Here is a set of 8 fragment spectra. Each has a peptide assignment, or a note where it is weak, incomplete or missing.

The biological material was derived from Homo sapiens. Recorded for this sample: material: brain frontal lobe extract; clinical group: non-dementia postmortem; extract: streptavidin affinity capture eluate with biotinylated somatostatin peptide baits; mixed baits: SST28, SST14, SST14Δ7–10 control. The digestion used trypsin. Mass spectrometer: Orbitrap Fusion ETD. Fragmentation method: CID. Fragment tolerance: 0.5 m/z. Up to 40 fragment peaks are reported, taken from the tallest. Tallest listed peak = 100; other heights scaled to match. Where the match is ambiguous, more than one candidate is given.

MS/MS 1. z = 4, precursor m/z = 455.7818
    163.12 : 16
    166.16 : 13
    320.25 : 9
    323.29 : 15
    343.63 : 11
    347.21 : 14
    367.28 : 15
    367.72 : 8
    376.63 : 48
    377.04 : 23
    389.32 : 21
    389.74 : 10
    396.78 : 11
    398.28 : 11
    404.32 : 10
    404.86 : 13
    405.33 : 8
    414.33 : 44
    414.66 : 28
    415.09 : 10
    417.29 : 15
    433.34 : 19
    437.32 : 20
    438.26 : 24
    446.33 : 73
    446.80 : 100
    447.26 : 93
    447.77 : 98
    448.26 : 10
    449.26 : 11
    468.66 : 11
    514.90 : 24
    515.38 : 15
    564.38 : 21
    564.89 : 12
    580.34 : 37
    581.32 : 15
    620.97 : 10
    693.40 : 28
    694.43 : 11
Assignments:
417.29  y3 +IER
580.34  y4 +Y
693.40  y5 +I
347.21  y5++
396.78  y6++ +V
433.34  b2++ +K[iTRAQ8plex]K[iTRAQ8plex]
514.90  b3++ +Y
564.38  b4++ +V
376.63  b4+++
620.97  b5++ +I
414.33  b5+++
581.32  y4 13C
Top candidate: K[iTRAQ8plex]K[iTRAQ8plex]YVIYIER
ID confidence: 55%
Other possibilities: [iTRAQ8plex]-KK[iTRAQ8plex]YVIYIER (prob. 15%)
The doubt is over which residue is modified.

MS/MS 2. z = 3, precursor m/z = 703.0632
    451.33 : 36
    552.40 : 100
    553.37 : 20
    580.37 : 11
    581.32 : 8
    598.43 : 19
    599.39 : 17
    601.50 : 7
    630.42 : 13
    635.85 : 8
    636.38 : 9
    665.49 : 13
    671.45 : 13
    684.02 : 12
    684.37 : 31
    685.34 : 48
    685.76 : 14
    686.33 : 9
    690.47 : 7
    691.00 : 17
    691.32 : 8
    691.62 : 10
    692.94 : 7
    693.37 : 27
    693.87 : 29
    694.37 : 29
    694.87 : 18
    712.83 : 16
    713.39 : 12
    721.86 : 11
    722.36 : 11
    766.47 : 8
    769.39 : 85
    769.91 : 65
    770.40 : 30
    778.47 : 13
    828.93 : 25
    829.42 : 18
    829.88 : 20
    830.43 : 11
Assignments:
451.33  y1 +K[iTRAQ8plex]
552.40  y2 +T
665.49  y3 +I
766.47  y4 +T
635.85  b13++
671.45  b14++ +A
721.86  b15++ +T
778.47  b16++ +I
828.93  b17++ +T
769.39  b16-H2O++
553.37  y2 13C
Top candidate: ISVMGGEQAANVLATITK[iTRAQ8plex]
ID confidence: 60%

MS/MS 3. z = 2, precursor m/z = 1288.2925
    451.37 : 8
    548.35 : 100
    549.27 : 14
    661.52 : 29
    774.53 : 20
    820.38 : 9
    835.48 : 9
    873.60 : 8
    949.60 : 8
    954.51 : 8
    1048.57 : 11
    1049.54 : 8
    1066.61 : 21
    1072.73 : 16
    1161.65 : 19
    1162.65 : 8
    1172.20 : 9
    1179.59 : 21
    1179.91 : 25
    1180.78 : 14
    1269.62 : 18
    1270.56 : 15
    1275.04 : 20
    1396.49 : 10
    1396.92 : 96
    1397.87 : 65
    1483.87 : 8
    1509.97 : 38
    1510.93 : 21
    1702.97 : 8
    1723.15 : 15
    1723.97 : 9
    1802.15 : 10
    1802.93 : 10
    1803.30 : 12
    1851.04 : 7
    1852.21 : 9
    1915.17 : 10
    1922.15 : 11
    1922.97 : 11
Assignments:
451.37  y1 +K[iTRAQ8plex]
548.35  y2 +P
661.52  y3 +L
774.53  y4 +L
873.60  y5 +V
1072.73  y7 +QA
1396.92  y10 +PNI
1509.97  y11 +L
1723.15  y14 +GGV
1851.04  y15 +Q
1922.15  y16 +A
1066.61  b12
1179.59  b13 +L
1702.97  b18
1802.15  b19 +V
1915.17  b20 +L
835.48  b9-H2O
949.60  b11-H2O
1048.57  b12-H2O
1161.65  b13-H2O
549.27  y2 13C
1049.54  b12-H2O 13C
1397.87  y10 13C
1510.93  y11 13C
1723.97  y14 13C
1852.21  y15 13C
1922.97  y16 13C
Top candidate: LLGGVTIAQGGVLPNIQAVLLPK[iTRAQ8plex]
ID confidence: 99%

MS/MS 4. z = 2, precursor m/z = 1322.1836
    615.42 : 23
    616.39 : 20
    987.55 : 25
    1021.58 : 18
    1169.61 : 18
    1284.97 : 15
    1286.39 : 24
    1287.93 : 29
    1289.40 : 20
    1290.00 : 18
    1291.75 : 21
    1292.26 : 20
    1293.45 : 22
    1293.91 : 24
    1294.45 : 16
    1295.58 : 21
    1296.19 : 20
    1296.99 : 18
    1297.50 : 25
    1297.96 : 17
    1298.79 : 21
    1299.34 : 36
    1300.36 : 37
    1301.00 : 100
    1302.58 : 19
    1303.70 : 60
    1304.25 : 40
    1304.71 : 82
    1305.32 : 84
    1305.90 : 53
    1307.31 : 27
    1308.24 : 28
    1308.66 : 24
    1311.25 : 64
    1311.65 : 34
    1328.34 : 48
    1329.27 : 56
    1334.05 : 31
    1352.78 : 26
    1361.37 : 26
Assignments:
987.55  y9
1021.58  b7
1295.58  b10-NH3
Top candidate: [iTRAQ8plex]-EVAAFAQFGSDLDAATQQLLSR via the M+1 peak
ID confidence: 50%

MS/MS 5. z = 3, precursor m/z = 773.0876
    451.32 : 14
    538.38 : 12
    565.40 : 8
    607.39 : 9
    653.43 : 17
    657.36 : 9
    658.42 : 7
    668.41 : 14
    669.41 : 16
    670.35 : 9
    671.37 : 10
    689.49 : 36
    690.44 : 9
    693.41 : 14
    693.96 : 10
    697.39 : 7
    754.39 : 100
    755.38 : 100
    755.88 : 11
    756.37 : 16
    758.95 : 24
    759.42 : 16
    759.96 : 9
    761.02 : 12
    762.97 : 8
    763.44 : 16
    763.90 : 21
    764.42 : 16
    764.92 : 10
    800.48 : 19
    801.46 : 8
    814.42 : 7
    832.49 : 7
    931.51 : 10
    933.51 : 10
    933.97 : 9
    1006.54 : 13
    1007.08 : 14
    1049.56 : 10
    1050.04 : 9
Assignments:
451.32  y1 +K[iTRAQ8plex]
538.38  y2 +S
653.43  y3 +D
800.48  y4 +F
931.51  y5 +M
814.42  y11++
689.49  b4
565.40  b8++
693.41  b10++ +QQ
758.95  b11++ +M
832.49  b12++ +F
933.51  b14++ +DS
690.44  b4 13C
801.46  y4 13C
Top candidate: [iTRAQ8plex]-ALTVPELTQQMFDSK[iTRAQ8plex] via the M+1 peak
ID confidence: 75%
Other possibilities: [iTRAQ8plex]-ALTVPELTQ[Deamidated]QMFDSK[iTRAQ8plex] (prob. 5%); [iTRAQ8plex]-ALTVPELTQQ[Deamidated]MFDSK[iTRAQ8plex] (prob. 5%)

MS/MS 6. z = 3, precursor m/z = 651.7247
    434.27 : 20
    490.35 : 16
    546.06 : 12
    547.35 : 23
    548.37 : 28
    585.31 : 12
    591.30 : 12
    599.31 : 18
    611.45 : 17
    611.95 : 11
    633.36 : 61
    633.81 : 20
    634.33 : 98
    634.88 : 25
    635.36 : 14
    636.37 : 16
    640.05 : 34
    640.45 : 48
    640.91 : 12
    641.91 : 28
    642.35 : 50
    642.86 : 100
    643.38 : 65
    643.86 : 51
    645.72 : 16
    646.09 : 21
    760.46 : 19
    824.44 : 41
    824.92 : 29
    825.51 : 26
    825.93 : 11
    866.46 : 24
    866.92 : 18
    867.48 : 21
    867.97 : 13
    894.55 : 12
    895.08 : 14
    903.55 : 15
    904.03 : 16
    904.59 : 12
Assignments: -
Top candidate: unknown

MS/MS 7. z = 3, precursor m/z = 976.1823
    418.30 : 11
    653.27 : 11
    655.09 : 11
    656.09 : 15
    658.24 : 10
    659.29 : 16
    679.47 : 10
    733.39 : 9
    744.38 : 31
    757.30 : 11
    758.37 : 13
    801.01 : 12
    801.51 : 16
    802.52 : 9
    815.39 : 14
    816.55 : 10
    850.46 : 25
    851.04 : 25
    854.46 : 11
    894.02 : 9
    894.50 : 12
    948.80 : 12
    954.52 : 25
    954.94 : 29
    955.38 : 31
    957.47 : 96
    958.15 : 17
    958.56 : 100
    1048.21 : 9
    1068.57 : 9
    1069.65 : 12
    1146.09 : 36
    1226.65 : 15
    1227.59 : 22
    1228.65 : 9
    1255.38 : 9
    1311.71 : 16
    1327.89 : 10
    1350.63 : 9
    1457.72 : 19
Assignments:
733.39  y7
1068.57  y10 +TM[Oxidation]S
1226.65  y12 +SA
1069.65  y20++
418.30  b1 +[iTRAQ8plex]-L
1350.63  b10
744.38  b11++ +H
801.01  b12++ +L
850.46  b13++ +V
894.02  b14++ +S
659.29  y19+++ or y6-NH3
Top candidate: [iTRAQ8plex]-LATPTYGDLNHLVSATM[Oxidation]SGVTTSLR via the M+1 peak
ID confidence: 90%

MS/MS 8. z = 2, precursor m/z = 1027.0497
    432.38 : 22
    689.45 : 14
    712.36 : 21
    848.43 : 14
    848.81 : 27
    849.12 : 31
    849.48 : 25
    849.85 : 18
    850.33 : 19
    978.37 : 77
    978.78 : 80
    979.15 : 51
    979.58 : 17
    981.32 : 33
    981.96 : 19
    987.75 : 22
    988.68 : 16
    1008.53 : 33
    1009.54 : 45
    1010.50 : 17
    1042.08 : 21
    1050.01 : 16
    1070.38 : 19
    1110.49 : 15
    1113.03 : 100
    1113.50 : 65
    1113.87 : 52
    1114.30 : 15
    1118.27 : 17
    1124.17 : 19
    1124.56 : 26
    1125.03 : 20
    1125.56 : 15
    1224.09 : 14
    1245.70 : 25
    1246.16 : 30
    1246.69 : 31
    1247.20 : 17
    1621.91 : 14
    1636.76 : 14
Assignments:
712.36  y8
1009.54  y11 +PAE
689.45  b3 +[iTRAQ8plex]-MPR
1124.56  b8-NH3
1010.50  y11 13C
Top candidate: [iTRAQ8plex]-MPRAGRAPAEGGPAPGTR
ID confidence: 25%
Other possibilities: [iTRAQ8plex]-IVGDLAQFMVQN[Deamidated]GLSR (prob. 20%)
Different peptides fit this precursor.